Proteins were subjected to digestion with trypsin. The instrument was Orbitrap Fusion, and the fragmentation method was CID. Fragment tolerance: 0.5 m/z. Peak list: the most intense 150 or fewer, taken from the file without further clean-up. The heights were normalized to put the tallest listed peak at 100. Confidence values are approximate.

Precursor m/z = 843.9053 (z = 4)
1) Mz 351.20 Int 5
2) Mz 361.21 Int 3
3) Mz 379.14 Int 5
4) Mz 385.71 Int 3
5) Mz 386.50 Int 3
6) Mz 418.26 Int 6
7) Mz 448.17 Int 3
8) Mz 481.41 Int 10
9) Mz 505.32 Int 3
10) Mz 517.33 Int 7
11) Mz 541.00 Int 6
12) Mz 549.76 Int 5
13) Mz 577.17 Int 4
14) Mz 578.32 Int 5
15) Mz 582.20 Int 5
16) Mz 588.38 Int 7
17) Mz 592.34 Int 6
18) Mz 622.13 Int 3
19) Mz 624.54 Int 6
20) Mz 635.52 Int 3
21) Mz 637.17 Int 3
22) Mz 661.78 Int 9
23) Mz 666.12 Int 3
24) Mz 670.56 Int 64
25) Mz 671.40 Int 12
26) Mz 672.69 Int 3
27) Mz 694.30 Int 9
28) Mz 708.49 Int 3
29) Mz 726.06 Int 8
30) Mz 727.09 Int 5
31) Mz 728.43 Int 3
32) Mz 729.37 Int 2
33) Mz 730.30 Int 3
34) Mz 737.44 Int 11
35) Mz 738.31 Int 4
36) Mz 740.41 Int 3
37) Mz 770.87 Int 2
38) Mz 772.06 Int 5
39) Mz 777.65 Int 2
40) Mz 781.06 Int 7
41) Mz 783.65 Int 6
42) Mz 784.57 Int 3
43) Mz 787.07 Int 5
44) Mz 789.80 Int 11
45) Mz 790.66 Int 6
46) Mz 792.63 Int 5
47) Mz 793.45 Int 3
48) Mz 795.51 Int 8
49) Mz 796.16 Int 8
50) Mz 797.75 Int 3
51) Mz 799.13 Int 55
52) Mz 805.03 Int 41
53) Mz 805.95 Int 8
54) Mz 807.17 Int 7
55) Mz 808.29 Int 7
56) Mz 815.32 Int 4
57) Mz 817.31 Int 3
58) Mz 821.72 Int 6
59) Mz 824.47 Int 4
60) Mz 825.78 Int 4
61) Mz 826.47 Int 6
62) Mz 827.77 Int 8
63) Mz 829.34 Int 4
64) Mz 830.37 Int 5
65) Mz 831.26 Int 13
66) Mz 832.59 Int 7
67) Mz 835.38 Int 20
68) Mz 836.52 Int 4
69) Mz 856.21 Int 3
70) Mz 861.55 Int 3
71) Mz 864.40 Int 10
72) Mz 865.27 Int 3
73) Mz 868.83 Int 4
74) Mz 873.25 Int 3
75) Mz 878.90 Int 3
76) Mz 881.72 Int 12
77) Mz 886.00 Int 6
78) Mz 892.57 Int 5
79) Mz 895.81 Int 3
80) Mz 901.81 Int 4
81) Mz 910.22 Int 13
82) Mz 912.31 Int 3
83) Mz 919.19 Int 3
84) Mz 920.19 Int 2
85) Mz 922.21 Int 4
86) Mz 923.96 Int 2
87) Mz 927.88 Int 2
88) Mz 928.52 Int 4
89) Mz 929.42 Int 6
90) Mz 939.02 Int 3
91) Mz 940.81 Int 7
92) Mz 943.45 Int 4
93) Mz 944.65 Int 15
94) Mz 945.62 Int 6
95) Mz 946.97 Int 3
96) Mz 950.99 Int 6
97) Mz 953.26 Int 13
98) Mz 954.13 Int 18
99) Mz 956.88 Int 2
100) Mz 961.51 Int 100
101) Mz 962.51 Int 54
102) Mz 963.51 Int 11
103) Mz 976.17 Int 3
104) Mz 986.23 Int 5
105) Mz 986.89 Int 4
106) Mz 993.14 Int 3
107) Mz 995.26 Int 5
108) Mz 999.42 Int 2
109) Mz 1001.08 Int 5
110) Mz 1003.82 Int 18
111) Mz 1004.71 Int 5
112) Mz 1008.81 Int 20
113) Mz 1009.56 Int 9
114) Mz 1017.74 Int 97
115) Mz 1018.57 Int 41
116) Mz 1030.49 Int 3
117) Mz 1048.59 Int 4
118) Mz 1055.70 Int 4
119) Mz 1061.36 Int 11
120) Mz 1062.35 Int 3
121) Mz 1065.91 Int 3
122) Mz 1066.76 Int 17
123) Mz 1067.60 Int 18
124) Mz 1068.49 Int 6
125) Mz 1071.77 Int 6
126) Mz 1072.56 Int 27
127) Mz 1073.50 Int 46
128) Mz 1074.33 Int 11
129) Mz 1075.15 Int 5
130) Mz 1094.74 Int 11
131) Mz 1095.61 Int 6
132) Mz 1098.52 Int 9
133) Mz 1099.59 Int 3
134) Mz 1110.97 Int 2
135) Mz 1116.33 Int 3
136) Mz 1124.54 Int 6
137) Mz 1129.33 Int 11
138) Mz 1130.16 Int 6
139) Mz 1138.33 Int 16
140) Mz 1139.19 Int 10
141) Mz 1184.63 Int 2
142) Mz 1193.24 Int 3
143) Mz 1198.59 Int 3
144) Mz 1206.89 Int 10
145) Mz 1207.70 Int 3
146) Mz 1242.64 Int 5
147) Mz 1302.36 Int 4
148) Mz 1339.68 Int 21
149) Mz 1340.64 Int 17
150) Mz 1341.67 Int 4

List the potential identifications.
1. [TMTpro]-LVPRPGSGSSSGSSNSGSQPGSHPGSQSGSGER (99%)

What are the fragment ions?
* 961.51 = y10
* 1017.74 = b19++
* 670.56 = y14++
* 962.51 = y10 13C
* 805.03 = b23+++
* 1339.68 = y14
* 1340.64 = y14 13C
* 1138.33 = b22++
* 944.65 = b18-H2O++
* 910.22 = b17++
* 881.72 = b16++
* 1129.33 = b22-H2O++
* 1094.74 = b21++
* 737.44 = b13++
* 481.41 = y10++
* 1206.89 = b23++
* 864.40 = y9
* 1098.52 = y11
* 517.33 = b2
* 418.26 = b1
* 592.34 = y6
* 361.21 = y3
* 505.32 = y5
* 865.27 = y9 13C
* 448.17 = y4
* 1099.59 = y11 13C

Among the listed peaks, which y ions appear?
y3, y4, y5, y6, y9, y10, y11 and y14.

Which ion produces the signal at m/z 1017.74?
m/z 1017.74: b19++, the first 19 residues (LVPRPGSGSSSGSSNSGSQ), charge 2+.